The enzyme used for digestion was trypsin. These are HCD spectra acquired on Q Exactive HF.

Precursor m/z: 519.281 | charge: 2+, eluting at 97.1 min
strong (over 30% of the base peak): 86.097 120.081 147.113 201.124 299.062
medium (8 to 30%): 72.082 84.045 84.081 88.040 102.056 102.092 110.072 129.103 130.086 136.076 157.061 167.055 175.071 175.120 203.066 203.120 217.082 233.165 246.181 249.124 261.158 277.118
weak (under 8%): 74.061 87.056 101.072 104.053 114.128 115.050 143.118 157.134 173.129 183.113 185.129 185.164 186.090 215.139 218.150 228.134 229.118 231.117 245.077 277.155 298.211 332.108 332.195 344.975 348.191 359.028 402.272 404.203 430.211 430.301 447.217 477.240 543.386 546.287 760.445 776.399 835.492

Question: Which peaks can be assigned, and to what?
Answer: y1 +K 147.11 | y2 +V 246.18 | y4 +AL 430.30 | y5 +L 543.39 | y7 +EY 835.49 | b2 +SD 203.07 | b3 +E 332.11 | y1-H2O 129.10 | y1-NH3 130.09 | a2 175.07 | internal-LAL 298.21 | internal-YLA 348.19 | imm V 72.08 | imm E-H2O 84.05 | imm K-NH3 84.08 | imm L/I 86.10 | imm D 88.04 | imm E 102.06 | imm Y 136.08

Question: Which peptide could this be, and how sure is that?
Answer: SDEYLALVK
Est. probability: 99%

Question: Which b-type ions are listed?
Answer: b2 and b3.

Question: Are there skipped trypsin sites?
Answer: No missed cleavages.